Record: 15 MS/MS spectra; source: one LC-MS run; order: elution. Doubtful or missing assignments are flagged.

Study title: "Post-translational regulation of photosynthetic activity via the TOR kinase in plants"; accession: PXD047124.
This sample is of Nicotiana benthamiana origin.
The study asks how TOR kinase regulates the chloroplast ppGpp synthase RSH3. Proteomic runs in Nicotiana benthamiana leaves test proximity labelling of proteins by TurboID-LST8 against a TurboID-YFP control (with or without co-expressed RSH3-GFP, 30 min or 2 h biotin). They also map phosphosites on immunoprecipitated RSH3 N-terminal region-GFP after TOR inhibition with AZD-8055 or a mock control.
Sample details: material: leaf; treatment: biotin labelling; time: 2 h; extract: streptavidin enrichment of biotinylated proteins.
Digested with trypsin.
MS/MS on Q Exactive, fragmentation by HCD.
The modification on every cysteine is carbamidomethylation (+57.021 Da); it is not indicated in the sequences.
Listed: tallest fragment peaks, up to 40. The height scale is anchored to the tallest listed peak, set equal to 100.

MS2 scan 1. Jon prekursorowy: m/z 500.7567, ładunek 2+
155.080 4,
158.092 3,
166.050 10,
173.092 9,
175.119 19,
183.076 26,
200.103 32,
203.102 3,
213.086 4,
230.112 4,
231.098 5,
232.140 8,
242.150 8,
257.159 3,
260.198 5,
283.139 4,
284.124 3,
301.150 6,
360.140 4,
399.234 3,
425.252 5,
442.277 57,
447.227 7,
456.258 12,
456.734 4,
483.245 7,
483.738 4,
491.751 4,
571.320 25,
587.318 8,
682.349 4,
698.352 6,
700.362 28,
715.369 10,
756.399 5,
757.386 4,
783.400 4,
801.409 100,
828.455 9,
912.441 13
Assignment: AQTEEPIGR
How sure: 99%
Intensity explained: 76%
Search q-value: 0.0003
Precursor neutral mass: 999.499 Da
Fragment ions: 175.119 = y1, 232.140 = y2, 442.277 = y4, 571.320 = y5, 700.362 = y6, 801.409 = y7, 200.103 = b2, 301.150 = b3, 158.092 = y1-NH3, 425.252 = y4-NH3, 682.349 = y6-H2O, 783.400 = y7-H2O, 912.441 = y8-NH3, 183.076 = b2-NH3, 283.139 = b3-H2O, 284.124 = b3-NH3, 491.751 = p-H2O 2+, 203.102 = int TE-CO, 213.086 = int TE-H2O, 230.112 = int QT, 231.098 = int TE, 360.140 = int TEE

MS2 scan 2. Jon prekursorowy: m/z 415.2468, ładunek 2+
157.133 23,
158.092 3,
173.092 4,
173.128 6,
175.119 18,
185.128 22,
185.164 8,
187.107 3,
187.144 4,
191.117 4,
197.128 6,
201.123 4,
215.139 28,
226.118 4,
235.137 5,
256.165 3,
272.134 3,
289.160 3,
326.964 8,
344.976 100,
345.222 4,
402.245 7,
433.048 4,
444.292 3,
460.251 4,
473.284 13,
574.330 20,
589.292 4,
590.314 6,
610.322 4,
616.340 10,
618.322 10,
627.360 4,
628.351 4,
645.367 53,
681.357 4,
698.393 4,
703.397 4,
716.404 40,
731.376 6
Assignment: IAATALNR
How sure: 99%
Intensity explained: 47%
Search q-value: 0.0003
Precursor neutral mass: 828.479 Da
Fragment ions: 175.119 = y1, 289.160 = y2, 402.245 = y3, 473.284 = y4, 574.330 = y5, 645.367 = y6, 716.404 = y7, 185.128 = b2, 256.165 = b3, 158.092 = y1-NH3, 272.134 = y2-NH3, 627.360 = y6-H2O, 698.393 = y7-H2O, 157.133 = a2, 173.092 = int AT

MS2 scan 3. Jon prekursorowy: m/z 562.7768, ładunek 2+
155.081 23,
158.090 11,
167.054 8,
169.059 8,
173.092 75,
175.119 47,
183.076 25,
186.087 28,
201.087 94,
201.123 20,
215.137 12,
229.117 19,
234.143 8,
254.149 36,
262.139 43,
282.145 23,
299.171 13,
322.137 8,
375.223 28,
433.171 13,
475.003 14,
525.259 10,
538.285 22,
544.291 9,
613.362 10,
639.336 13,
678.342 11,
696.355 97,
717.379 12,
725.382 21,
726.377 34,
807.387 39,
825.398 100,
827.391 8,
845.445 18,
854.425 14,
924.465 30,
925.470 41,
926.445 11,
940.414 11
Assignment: EAVEGTYIDK
How sure: 99%
Intensity explained: 61%
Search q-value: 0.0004
Precursor neutral mass: 1123.539 Da
Fragment ions: 262.139 = y2, 375.223 = y3, 538.285 = y4, 639.336 = y5, 696.355 = y6, 825.398 = y7, 924.465 = y8, 201.087 = b2, 678.342 = y6-H2O, 807.387 = y7-H2O, 183.076 = b2-H2O, 282.145 = b3-H2O, 173.092 = a2, 201.123 = int VE-CO, 229.117 = int VE, 322.137 = int GTY

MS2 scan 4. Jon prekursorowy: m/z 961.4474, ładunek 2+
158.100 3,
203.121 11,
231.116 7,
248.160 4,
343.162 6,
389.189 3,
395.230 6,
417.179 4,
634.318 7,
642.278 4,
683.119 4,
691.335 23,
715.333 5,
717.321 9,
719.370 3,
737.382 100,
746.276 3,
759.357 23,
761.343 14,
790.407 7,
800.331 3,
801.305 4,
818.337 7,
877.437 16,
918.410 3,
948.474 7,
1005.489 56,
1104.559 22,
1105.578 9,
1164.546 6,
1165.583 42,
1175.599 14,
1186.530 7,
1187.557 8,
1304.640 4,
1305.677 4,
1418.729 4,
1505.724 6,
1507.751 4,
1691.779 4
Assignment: MVGESNEAVGASVGGGTSGQK
How sure: 99%
Intensity explained: 43%
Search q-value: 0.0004
Precursor neutral mass: 1920.880 Da
Fragment ions: 634.318 = y7, 691.335 = y8, 790.407 = y9, 877.437 = y10, 948.474 = y11, 1005.489 = y12, 1104.559 = y13, 1175.599 = y14, 1304.640 = y15, 1505.724 = y17, 1691.779 = y19, 231.116 = b2, 417.179 = b4, 818.337 = b8, 800.331 = b8-H2O, 801.305 = b8-NH3, 203.121 = a2

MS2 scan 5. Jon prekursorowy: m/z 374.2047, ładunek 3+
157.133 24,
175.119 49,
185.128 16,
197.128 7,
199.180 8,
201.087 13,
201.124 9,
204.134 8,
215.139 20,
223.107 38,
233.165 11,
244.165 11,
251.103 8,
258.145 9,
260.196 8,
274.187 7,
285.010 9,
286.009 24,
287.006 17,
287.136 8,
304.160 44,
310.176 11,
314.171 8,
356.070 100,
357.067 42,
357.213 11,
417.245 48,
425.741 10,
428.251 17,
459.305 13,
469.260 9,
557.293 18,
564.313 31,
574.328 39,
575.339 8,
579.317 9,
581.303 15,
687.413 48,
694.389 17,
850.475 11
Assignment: KEVAEFIER
How sure: 98%
Intensity explained: 29%
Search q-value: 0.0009
Precursor neutral mass: 1119.592 Da
Fragment ions: 175.119 = y1, 304.160 = y2, 417.245 = y3, 564.313 = y4, 258.145 = b2, 357.213 = b3, 428.251 = b4, 557.293 = b5, 287.136 = y2-NH3

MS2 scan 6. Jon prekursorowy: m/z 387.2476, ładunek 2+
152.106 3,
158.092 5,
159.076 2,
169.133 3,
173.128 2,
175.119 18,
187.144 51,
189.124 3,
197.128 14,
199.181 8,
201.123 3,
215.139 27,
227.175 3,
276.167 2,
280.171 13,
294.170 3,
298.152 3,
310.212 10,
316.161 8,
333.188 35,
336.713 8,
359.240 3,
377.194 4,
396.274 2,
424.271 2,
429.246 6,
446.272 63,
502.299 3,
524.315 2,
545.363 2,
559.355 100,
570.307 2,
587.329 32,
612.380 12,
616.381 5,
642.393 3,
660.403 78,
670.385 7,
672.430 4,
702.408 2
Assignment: ITILGTR
How sure: 99%
Intensity explained: 78%
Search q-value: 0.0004
Precursor neutral mass: 772.481 Da
Fragment ions: 175.119 = y1, 276.167 = y2, 333.188 = y3, 446.272 = y4, 559.355 = y5, 660.403 = y6, 215.139 = b2, 158.092 = y1-NH3, 316.161 = y3-NH3, 429.246 = y4-NH3, 642.393 = y6-H2O, 197.128 = b2-H2O, 310.212 = b3-H2O, 187.144 = a2, 159.076 = int GT, 199.181 = int IL-CO, 227.175 = int IL

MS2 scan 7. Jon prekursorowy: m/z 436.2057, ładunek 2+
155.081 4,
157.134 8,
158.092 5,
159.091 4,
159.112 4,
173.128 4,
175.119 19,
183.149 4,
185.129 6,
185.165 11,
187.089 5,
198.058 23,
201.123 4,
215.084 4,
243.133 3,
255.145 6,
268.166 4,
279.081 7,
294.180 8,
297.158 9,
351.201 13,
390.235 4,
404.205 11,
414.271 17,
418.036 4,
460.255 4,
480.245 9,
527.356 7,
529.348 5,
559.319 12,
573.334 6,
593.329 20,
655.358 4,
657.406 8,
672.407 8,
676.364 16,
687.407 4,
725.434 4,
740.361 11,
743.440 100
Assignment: MM(+15.99)IEGFK
How sure: 95%
Alternatives: M(+15.99)MIEGFK [5%]
Intensity explained: 24%
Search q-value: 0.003
Precursor neutral mass: 870.397 Da
Fragment ions for the leading candidate: 294.180 = y2, 351.201 = y3, 480.245 = y4, 593.329 = y5, 740.361 = y6, 279.081 = b2, 676.364 = y6-CH4SO, 215.084 = b2-CH4SO, 404.205 = p-CH4SO 2+

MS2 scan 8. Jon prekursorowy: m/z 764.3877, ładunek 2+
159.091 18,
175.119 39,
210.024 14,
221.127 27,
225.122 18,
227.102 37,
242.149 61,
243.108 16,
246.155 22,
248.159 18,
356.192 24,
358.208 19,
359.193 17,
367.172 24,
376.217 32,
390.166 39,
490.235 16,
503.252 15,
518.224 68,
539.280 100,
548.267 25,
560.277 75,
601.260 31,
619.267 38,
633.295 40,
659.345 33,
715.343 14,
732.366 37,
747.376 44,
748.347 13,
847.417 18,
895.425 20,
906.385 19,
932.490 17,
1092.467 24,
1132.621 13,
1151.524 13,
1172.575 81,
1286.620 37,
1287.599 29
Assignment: LQNPDLDAINGTEK
How sure: 90%
Intensity explained: 23%
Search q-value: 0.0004
Precursor neutral mass: 1526.761 Da
Fragment ions: 548.267 = y5, 847.417 = y8, 1172.575 = y11, 1286.620 = y12, 242.149 = b2, 356.192 = b3, 359.193 = y3-H2O, 225.122 = b2-NH3

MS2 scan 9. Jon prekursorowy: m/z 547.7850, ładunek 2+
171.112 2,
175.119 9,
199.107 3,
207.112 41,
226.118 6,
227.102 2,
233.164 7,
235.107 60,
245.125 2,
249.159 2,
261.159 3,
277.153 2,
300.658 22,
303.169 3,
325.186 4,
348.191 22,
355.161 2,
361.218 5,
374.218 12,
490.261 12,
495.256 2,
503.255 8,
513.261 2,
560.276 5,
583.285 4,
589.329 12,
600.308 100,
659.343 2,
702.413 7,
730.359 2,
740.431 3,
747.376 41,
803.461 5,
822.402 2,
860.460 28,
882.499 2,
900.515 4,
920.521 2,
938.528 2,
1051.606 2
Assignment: AYLFPEGAAR
How sure: 99%
Intensity explained: 81%
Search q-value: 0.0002
Precursor neutral mass: 1093.555 Da
Fragment ions: 175.119 = y1, 374.218 = y4, 503.255 = y5, 600.308 = y6, 300.658 = y6 2+, 747.376 = y7, 860.460 = y8, 235.107 = b2, 348.191 = b3, 495.256 = b4, 583.285 = y6-NH3, 207.112 = a2, 199.107 = int PE-CO, 227.102 = int PE, 233.164 = int LF-CO, 249.159 = int YL-CO, 261.159 = int LF, 277.153 = int YL, 355.161 = int PEGA

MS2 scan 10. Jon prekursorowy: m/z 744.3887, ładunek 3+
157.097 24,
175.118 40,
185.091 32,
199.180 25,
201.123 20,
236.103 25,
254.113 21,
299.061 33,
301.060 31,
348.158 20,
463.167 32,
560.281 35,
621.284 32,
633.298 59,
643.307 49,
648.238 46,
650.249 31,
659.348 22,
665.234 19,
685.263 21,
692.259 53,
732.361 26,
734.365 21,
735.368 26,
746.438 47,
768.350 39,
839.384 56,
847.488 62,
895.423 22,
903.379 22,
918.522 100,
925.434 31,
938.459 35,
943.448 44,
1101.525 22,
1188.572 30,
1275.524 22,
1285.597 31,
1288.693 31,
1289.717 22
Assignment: IAQGTQNTEPSSVATSQIASIK
How sure: 60%
Precursor neutral mass: 2230.144 Da
Fragment ions: 746.438 = y7, 847.488 = y8, 918.522 = y9, 1288.693 = y13, 943.448 = b9, 201.123 = y4-NH3 2+, 925.434 = b9-H2O

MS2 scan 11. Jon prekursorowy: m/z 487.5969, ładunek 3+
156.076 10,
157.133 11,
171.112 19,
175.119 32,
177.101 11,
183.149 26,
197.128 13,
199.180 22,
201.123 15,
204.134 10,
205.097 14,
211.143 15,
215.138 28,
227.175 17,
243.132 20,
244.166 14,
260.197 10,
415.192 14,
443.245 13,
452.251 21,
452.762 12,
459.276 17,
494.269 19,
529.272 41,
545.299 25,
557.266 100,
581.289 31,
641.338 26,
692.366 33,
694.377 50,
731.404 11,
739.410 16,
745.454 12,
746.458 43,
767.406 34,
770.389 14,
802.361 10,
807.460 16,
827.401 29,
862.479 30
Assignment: REEAAPLIESAFK
How sure: 99%
Intensity explained: 40%
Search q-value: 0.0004
Precursor neutral mass: 1459.769 Da
Fragment ions: 452.251 = y4, 581.289 = y5, 694.377 = y6, 807.460 = y7, 452.762 = y8 2+, 415.192 = b3, 557.266 = b5, 767.406 = b7, 862.479 = b8-H2O, 529.272 = a5, 739.410 = a7

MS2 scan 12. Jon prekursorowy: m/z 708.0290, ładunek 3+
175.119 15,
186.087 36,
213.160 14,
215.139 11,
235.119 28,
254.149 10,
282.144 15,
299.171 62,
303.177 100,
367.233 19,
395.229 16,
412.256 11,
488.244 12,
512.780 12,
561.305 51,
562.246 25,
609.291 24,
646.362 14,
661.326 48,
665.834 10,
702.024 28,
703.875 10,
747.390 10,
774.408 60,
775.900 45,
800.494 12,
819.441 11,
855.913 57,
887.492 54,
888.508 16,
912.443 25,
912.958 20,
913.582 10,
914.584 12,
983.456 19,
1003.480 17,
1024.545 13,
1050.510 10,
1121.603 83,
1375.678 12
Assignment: QGLLCGSDGLPHLIVSGDQR
How sure: 99%
Intensity explained: 79%
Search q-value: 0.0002
Precursor neutral mass: 2121.065 Da
Fragment ions: 175.119 = y1, 303.177 = y2, 661.326 = y6, 774.408 = y7, 887.492 = y8, 1024.545 = y9, 512.780 = y9 2+, 1121.603 = y10, 561.305 = y10 2+, 646.362 = y12 2+, 703.875 = y13 2+, 747.390 = y14 2+, 775.900 = y15 2+, 855.913 = y16 2+, 186.087 = b2, 299.171 = b3, 412.256 = b4, 282.144 = b3-NH3, 395.229 = b4-NH3, 983.456 = b10-H2O, 609.291 = b12-H2O 2+, 665.834 = b13-H2O 2+, 702.024 = p-H2O 3+, 213.160 = int IV, 235.119 = int PH

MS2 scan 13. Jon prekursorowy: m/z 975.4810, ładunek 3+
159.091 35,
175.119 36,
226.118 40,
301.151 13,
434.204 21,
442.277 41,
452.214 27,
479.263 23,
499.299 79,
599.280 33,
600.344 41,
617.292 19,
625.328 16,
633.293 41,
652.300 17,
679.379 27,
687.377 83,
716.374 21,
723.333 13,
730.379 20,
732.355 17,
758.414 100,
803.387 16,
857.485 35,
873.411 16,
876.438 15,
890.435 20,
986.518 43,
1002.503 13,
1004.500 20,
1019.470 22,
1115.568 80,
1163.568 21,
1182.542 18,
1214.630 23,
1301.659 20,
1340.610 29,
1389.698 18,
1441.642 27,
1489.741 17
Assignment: AASAAGTIM(+15.99)TLSSWATSSVEEVASTGPGIR
How sure: 90%
Intensity explained: 57%
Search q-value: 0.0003
Precursor neutral mass: 2923.421 Da
Fragment ions: 175.119 = y1, 442.277 = y4, 499.299 = y5, 600.344 = y6, 687.377 = y7, 758.414 = y8, 857.485 = y9, 986.518 = y10, 1115.568 = y11, 1214.630 = y12, 1301.659 = y13, 1489.741 = y15, 301.151 = b4, 1004.500 = b11, 625.328 = b8-H2O, 873.411 = b10-H2O, 159.091 = immonium W

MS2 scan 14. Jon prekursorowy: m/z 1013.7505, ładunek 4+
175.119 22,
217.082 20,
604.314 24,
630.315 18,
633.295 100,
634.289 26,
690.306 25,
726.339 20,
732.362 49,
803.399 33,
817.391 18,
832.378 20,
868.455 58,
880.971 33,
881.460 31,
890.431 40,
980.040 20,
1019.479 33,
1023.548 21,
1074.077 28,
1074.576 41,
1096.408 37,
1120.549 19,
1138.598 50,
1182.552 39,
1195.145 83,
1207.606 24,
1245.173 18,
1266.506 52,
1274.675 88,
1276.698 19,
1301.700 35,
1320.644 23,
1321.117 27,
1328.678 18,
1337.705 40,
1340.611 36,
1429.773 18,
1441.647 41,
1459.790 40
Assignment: TDSEGGFESDAVAIANVLETSSAEVIGKPYYYLSVLTR
How sure: 90%
Intensity explained: 40%
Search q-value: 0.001
Precursor neutral mass: 4050.973 Da
Fragment ions: 175.119 = y1, 1274.675 = y10, 1459.790 = y12, 980.040 = y17 2+, 1023.548 = y18 2+, 1074.077 = y19 2+, 1138.598 = y20 2+, 1195.145 = y21 2+, 1301.700 = y23 2+, 217.082 = b2, 1096.408 = b11, 1266.506 = b13, 1328.678 = y24-NH3 2+, 1074.576 = y19 2+ isotope

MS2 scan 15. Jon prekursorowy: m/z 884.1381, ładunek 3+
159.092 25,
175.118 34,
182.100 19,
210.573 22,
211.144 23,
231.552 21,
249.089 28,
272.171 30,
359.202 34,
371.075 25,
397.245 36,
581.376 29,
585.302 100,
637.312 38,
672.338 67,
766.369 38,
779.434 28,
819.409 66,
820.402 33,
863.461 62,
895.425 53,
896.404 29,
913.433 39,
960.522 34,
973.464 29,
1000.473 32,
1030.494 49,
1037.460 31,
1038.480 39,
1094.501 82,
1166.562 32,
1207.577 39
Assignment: TM(+15.99)FGIALIPSVLLALGM(+15.99)AFSPESPR
How sure: 99%
Intensity explained: 60%
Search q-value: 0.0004
Precursor neutral mass: 2649.392 Da
Fragment ions: 175.118 = y1, 272.171 = y2, 359.202 = y3, 585.302 = y5, 672.338 = y6, 819.409 = y7, 1037.460 = y9, 1094.501 = y10, 1207.577 = y11, 249.089 = b2, 637.312 = b6, 863.461 = b8, 960.522 = b9, 1030.494 = y10-CH4SO, 211.144 = int IP, 397.245 = int IPSV